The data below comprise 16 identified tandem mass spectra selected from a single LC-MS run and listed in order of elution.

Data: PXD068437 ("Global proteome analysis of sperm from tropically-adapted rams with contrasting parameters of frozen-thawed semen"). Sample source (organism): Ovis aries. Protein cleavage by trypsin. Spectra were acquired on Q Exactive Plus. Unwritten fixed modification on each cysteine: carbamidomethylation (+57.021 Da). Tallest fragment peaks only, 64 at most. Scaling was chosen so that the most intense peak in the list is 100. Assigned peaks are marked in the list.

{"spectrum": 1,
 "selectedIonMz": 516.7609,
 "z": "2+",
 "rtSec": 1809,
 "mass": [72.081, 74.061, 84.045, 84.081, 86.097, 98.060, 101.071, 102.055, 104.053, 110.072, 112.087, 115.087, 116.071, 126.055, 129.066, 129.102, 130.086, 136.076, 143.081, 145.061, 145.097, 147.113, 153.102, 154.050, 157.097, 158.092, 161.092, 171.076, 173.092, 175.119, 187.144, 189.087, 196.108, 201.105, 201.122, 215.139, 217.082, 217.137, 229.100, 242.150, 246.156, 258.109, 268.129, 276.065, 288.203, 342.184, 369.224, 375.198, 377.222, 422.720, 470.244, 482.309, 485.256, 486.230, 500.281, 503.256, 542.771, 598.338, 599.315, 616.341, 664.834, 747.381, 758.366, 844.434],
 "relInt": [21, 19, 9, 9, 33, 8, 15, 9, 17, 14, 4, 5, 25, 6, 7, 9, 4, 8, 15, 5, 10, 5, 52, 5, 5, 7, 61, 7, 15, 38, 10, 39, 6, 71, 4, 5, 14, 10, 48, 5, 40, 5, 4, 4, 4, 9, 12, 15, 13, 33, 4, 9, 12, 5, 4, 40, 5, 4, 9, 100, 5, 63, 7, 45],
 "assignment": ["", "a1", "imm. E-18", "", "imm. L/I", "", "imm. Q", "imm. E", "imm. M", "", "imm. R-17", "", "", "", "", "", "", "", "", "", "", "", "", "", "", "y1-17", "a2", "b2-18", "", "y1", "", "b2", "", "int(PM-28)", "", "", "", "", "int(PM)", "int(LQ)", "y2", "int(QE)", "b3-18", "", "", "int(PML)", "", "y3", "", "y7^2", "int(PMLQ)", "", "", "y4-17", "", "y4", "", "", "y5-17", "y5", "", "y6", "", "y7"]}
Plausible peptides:
1. TSPMLQEAR - 99%

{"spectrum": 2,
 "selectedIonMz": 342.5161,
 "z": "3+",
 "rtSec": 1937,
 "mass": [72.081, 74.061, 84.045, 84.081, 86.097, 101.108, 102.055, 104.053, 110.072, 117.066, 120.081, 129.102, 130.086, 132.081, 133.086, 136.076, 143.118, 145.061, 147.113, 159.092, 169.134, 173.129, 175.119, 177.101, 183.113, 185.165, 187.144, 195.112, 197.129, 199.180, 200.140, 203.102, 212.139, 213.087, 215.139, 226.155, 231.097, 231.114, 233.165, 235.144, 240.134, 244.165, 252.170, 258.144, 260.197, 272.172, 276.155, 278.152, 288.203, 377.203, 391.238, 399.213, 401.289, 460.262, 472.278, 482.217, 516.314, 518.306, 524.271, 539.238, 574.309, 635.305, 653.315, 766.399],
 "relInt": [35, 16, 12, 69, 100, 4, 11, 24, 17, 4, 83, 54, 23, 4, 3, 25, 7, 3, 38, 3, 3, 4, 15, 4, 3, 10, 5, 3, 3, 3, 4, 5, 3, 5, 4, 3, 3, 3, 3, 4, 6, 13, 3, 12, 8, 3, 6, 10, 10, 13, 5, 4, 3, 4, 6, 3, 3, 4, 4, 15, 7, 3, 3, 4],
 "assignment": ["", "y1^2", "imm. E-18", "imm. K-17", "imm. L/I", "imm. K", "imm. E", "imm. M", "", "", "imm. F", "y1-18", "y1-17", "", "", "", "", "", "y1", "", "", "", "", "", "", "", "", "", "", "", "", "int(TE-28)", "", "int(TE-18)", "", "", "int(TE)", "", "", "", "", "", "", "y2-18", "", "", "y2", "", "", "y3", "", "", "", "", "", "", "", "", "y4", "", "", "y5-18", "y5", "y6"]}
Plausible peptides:
1. MKLEFTEK - 99%
Protein's organism: Ovis aries

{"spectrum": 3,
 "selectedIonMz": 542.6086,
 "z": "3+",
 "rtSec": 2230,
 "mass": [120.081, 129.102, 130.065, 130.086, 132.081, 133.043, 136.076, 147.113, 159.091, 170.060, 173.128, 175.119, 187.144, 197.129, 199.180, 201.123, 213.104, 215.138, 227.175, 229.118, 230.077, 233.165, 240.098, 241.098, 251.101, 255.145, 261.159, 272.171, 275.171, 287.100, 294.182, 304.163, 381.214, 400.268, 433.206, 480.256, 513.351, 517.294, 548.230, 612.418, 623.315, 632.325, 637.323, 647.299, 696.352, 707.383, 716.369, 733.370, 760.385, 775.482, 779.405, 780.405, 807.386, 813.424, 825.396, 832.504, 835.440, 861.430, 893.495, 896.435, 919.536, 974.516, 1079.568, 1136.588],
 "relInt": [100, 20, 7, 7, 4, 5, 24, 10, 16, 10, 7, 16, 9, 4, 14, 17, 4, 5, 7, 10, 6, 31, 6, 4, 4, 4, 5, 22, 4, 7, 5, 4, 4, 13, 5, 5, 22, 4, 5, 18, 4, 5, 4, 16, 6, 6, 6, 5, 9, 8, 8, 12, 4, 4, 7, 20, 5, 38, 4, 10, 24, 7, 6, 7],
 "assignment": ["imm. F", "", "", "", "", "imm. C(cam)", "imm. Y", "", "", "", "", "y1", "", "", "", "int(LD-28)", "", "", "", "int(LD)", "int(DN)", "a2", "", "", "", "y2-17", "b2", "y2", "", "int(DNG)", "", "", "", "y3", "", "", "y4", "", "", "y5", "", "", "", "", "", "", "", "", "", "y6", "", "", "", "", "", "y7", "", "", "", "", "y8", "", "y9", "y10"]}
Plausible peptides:
1. FLDNGCSGYVLKPR - 99%

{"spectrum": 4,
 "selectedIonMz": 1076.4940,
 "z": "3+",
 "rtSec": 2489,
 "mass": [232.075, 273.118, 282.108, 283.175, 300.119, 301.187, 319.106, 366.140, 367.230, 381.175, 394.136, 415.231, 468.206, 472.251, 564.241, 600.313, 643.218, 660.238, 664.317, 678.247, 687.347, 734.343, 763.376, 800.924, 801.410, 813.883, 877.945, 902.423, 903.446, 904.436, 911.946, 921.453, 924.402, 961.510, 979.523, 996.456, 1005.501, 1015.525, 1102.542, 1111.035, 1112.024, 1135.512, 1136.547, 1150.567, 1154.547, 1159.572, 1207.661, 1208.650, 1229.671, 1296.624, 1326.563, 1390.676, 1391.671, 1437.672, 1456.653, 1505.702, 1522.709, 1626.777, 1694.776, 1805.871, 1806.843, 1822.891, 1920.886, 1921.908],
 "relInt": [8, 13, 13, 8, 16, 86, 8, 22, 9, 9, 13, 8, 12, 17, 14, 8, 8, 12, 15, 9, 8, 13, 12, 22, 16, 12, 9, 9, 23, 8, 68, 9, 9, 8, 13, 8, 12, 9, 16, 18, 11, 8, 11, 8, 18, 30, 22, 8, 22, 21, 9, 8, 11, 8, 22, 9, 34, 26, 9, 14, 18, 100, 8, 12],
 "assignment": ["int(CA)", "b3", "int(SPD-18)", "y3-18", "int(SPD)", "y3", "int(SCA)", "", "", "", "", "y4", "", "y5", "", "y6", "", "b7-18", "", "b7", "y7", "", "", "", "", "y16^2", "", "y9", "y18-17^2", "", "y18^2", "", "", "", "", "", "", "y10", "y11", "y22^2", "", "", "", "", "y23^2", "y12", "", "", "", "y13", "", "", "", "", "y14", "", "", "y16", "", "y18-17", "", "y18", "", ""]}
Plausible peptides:
1. SQGSSCALESPDSVPVGICHGSLSQSQGNPGK - 99%
Protein's organism: Ovis aries

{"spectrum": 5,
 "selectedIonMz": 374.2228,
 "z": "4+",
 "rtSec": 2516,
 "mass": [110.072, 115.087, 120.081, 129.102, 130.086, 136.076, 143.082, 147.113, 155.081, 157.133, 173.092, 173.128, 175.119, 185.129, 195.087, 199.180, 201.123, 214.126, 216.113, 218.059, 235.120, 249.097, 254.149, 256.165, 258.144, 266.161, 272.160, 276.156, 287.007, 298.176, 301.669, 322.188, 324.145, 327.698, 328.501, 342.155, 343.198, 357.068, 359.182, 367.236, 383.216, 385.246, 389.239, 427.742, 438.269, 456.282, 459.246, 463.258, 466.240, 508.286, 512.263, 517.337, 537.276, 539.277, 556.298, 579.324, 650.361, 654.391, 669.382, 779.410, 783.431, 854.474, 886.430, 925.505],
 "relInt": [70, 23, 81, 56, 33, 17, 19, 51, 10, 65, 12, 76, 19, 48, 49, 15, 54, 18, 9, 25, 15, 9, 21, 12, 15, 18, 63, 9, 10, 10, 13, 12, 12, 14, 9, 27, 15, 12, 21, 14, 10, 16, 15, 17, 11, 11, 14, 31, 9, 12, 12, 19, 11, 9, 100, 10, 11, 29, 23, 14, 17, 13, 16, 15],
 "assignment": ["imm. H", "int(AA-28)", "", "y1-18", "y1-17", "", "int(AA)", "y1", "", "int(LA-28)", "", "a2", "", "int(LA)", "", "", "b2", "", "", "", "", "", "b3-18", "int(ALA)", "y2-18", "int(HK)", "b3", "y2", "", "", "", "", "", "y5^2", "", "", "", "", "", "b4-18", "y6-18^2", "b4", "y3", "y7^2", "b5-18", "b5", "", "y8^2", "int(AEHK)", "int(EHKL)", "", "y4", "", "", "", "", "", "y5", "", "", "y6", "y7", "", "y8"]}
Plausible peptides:
1. SLALAIAAEHKLEK - 99%

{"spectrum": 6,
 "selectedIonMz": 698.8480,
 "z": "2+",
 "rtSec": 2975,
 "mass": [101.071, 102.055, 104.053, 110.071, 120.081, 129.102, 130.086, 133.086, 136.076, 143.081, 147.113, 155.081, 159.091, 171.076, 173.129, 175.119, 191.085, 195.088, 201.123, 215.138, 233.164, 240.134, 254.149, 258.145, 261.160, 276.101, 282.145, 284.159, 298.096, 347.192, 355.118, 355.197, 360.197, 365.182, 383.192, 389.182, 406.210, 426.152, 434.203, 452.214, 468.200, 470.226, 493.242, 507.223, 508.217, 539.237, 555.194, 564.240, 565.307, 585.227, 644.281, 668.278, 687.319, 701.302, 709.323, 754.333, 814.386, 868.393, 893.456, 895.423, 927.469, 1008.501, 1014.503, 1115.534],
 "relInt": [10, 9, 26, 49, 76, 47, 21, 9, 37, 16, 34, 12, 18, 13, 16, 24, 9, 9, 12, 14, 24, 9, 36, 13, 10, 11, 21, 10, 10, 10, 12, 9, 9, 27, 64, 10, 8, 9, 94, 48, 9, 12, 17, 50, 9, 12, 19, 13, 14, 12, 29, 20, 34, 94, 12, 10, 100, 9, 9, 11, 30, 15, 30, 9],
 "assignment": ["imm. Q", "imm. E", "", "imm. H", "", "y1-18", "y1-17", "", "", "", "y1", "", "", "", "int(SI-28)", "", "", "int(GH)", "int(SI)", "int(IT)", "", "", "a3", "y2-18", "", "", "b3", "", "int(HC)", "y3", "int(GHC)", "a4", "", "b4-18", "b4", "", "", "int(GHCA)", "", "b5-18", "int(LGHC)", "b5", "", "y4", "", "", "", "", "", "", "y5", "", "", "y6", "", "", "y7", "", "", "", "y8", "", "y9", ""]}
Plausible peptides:
1. [-17.0265]-QGITSILGHCAEK - 99%

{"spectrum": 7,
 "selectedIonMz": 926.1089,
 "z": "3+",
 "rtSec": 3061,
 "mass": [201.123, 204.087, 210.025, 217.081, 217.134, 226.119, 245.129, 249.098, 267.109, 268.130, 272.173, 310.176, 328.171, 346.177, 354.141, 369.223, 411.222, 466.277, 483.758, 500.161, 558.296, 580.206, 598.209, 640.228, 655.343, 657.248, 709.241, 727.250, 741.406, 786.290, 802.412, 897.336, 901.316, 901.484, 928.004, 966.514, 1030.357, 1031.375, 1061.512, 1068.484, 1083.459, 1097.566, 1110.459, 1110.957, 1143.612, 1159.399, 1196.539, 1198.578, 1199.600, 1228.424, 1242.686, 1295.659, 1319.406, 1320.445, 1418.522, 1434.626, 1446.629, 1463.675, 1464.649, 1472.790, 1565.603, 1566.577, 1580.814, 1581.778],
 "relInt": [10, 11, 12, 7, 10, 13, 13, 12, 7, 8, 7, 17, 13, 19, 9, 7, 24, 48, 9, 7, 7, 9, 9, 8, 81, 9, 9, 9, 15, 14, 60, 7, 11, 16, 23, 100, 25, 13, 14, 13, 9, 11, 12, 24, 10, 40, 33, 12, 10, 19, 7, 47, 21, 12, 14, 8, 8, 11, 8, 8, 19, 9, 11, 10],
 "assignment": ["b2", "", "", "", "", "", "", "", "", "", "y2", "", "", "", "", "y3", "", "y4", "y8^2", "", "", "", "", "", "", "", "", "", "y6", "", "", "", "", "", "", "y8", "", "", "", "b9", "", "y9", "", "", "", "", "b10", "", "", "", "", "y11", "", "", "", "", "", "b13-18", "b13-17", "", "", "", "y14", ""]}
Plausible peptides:
1. ISMEVQDHQQPSTPTMPQFQPPPR - 90%

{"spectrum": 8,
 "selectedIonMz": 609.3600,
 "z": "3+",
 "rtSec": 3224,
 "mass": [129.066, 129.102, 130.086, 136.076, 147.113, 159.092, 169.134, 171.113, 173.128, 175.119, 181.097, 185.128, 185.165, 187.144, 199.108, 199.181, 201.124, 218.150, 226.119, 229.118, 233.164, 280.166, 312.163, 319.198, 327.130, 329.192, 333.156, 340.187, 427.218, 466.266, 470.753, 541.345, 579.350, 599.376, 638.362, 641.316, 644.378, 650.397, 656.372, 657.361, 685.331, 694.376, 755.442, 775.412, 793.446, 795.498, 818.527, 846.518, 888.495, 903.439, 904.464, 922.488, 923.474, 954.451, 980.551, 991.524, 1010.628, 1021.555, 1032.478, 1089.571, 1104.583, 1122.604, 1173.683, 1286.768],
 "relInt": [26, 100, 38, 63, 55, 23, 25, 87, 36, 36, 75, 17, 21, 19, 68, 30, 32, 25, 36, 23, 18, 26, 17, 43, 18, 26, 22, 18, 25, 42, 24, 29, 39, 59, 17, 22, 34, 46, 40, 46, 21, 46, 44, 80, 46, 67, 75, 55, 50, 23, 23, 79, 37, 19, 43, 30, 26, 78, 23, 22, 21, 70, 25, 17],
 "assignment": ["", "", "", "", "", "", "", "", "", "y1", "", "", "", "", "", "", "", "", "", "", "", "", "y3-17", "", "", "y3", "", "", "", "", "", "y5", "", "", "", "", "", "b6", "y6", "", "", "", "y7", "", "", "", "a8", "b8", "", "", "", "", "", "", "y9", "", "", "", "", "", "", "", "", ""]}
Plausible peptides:
1. VRPPTVPVPQVDIVPGR - 90%
Likely co-fragmented peptide: AGESVVLYSKPVPELLK, 3+, precursor 610.35. Ions: 129.066 [b2], 147.113 [y1], 599.376 [y5], 795.498 [y7], 1010.628 [y9], 1173.683 [y10], 1286.768 [y11]

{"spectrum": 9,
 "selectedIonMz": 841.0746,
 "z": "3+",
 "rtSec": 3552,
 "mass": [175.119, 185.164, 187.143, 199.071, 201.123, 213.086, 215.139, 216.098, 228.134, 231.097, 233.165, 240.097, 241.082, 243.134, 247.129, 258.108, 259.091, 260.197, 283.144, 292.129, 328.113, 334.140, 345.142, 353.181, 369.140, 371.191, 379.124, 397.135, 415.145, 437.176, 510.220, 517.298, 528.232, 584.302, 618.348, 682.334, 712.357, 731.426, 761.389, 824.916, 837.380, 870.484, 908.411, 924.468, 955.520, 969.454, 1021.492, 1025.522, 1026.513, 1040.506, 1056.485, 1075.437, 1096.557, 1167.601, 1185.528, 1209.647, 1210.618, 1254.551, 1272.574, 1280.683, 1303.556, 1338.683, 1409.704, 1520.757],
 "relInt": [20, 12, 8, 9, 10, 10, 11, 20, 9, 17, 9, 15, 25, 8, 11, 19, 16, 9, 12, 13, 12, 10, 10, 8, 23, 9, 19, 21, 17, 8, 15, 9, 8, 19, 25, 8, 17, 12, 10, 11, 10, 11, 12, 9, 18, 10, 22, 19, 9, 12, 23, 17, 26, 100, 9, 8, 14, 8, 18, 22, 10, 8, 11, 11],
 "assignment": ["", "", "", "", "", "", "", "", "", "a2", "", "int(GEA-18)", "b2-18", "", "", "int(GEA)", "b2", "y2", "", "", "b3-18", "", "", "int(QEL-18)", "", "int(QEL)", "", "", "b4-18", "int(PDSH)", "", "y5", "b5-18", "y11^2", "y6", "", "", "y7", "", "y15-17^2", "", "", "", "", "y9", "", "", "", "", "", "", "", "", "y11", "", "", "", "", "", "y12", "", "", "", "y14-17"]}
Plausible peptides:
1. EESSIFYQQELPDSHITGEALK - 90%

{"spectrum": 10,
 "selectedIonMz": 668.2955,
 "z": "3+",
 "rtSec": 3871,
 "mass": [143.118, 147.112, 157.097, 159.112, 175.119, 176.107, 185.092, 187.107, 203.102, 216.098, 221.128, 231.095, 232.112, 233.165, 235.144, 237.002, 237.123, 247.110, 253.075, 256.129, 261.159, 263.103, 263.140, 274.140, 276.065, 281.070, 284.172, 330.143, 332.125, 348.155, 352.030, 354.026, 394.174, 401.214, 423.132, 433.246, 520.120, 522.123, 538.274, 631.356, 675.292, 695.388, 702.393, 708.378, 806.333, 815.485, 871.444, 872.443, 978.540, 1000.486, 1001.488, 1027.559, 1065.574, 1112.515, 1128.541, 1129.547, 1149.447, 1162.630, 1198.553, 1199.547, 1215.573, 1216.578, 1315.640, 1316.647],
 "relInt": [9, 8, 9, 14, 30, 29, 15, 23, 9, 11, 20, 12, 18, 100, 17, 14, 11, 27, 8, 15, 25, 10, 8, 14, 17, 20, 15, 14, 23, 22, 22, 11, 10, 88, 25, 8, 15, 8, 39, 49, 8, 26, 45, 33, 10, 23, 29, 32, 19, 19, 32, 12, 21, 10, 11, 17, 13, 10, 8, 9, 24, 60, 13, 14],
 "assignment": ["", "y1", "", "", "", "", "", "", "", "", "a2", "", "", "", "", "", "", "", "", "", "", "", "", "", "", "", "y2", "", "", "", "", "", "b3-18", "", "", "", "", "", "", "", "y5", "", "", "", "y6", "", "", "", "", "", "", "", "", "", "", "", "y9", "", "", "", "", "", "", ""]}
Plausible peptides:
1. FTYVTELNNDMEMMHK - 90%

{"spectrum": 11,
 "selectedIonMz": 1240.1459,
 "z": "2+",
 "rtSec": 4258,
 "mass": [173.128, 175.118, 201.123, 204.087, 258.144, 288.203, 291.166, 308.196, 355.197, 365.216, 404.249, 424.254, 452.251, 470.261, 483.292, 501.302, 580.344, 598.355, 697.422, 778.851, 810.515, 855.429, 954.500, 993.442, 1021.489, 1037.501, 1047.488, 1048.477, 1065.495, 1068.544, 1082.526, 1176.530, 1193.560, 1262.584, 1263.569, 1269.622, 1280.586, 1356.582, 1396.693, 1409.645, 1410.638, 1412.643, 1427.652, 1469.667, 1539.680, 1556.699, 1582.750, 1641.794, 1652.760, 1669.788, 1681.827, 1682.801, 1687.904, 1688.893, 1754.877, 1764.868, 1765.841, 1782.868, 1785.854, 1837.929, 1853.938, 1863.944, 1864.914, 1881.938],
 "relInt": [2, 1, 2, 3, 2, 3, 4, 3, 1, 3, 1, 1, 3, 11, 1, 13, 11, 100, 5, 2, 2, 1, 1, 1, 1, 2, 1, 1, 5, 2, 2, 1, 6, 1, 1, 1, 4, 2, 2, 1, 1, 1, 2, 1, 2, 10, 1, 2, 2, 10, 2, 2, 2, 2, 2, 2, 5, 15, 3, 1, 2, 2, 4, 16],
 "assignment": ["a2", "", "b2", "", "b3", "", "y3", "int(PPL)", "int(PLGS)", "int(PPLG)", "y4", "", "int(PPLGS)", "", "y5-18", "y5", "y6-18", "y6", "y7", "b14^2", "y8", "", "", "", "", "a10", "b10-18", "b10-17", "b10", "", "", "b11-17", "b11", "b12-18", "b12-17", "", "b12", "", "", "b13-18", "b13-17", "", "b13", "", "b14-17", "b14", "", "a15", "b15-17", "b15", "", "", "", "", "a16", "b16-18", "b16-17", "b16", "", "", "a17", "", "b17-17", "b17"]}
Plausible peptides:
1. TVGLDQAENHQSFEILVPPLGSK - 99%

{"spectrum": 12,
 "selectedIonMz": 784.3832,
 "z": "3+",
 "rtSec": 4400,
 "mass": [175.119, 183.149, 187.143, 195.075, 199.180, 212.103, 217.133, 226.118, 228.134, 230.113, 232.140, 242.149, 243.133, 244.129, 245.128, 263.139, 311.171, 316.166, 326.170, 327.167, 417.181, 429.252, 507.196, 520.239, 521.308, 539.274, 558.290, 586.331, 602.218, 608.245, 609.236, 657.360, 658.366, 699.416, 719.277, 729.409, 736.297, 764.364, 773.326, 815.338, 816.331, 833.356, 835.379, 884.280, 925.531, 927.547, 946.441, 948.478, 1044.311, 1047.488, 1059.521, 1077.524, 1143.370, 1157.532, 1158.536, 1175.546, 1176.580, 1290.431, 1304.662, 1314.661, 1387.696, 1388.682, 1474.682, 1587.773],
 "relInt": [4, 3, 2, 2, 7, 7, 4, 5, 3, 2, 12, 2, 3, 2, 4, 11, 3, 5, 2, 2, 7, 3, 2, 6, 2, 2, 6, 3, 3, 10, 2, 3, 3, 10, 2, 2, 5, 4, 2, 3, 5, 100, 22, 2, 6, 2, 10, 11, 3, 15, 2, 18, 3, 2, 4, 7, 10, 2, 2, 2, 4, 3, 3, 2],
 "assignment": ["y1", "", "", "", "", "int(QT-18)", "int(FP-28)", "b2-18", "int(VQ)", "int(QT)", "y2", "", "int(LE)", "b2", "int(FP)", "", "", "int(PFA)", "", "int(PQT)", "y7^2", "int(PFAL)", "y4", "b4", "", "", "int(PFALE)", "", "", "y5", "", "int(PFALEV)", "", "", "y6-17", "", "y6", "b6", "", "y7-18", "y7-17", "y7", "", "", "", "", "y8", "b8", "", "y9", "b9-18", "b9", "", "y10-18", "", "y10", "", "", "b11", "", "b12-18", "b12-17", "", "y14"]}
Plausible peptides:
1. KDEFPFALEVQTLPQTCDGR - 99%

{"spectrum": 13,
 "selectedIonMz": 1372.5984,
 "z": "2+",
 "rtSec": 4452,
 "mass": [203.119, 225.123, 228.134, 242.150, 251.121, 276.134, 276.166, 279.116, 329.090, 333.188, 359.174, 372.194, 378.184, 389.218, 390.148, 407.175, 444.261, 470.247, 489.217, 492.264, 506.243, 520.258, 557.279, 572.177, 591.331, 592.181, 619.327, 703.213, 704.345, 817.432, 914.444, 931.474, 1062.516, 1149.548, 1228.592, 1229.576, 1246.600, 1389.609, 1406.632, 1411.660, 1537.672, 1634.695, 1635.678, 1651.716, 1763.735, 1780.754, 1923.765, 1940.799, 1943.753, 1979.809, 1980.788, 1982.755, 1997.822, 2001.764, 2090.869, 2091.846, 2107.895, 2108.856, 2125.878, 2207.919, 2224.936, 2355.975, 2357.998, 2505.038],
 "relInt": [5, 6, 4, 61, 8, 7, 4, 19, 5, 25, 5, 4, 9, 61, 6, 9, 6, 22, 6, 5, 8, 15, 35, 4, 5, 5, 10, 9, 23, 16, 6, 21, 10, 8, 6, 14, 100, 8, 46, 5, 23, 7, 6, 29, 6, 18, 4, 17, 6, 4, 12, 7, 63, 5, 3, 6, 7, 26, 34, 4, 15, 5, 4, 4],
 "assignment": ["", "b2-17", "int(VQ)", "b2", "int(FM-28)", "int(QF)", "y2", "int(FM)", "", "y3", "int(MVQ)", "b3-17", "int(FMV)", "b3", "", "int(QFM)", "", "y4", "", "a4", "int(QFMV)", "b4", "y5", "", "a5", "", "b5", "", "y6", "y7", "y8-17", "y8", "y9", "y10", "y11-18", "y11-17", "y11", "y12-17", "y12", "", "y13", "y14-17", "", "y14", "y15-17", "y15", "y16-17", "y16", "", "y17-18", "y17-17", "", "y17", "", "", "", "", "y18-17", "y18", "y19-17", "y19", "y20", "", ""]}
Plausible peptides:
1. LQFMVQGCENMCPSMNLFSHGTR - 99%
Protein's organism: Ovis aries

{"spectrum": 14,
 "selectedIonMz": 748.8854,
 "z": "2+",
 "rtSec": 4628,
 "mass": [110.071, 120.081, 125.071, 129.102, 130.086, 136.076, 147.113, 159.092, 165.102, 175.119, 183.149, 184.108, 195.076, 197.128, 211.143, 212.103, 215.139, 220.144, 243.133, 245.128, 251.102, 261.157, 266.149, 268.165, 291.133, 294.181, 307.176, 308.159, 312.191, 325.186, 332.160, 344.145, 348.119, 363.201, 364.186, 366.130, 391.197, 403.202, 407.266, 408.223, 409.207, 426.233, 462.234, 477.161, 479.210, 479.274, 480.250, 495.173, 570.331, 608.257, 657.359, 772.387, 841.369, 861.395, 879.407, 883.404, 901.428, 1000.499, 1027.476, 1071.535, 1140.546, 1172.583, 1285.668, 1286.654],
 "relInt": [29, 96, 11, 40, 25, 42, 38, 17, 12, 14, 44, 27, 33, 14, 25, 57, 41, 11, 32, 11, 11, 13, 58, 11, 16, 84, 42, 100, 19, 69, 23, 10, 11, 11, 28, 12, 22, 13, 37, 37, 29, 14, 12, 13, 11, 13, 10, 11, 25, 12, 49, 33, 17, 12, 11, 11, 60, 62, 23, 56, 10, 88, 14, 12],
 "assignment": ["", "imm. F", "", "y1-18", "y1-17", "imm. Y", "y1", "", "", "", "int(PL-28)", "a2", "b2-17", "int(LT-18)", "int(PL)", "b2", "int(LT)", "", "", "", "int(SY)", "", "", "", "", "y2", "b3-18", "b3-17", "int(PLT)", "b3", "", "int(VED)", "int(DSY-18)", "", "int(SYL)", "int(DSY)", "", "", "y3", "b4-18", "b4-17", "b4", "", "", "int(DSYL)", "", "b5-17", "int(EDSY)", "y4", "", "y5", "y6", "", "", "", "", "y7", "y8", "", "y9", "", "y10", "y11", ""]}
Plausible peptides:
1. NPLTAVEDSYLFK - 99%
Protein's organism: Ovis aries

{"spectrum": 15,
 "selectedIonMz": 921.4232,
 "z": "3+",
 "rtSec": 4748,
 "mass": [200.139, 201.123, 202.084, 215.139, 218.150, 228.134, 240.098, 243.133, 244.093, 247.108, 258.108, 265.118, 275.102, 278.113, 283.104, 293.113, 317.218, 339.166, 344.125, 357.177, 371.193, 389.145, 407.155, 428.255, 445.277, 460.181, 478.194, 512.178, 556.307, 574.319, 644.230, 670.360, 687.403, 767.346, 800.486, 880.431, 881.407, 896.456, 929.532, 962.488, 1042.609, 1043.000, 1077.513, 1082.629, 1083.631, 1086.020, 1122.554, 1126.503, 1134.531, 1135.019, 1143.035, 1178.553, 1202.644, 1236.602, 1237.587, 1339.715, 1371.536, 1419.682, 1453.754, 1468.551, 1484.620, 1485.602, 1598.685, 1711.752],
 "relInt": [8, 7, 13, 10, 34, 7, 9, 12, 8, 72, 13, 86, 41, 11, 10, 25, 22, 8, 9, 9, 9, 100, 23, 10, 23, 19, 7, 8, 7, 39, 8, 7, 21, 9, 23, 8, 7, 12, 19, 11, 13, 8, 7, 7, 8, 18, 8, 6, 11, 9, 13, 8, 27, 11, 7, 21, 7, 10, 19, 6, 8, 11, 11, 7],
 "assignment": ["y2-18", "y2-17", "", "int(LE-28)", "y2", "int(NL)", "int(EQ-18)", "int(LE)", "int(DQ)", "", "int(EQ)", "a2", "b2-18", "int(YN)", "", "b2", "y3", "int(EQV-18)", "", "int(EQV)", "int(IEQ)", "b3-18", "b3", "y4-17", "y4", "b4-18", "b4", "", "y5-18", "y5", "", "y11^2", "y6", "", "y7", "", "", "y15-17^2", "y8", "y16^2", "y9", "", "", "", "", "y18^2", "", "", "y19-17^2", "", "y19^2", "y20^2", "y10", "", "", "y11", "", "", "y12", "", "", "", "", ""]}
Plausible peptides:
1. EYNANSCDQNLNHCLELIEQVAK - 99%

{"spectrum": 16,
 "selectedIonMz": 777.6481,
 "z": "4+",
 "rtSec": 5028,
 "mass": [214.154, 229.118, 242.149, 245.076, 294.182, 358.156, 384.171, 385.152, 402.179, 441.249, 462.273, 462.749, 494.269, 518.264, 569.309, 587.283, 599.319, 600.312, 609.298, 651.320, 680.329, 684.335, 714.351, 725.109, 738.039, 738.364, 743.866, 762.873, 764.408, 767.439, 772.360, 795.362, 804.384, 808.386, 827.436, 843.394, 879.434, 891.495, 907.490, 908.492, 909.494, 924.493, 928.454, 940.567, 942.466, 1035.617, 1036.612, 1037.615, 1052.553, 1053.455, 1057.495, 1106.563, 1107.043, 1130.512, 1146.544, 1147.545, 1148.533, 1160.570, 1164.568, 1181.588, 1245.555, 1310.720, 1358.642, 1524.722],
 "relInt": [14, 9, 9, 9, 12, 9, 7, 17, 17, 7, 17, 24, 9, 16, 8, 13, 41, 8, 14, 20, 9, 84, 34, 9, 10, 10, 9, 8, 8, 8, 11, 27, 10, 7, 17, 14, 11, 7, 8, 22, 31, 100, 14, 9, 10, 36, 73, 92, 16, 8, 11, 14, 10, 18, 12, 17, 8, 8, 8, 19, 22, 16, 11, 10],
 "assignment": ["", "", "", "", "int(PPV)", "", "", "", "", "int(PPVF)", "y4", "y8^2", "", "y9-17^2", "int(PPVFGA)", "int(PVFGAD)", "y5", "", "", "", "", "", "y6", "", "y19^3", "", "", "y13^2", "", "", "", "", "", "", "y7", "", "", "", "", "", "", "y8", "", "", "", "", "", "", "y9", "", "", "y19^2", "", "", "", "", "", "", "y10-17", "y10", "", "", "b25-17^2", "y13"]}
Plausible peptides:
1. VIPPVFGADPFSDKLDEVEQPLDHSSLR - 90%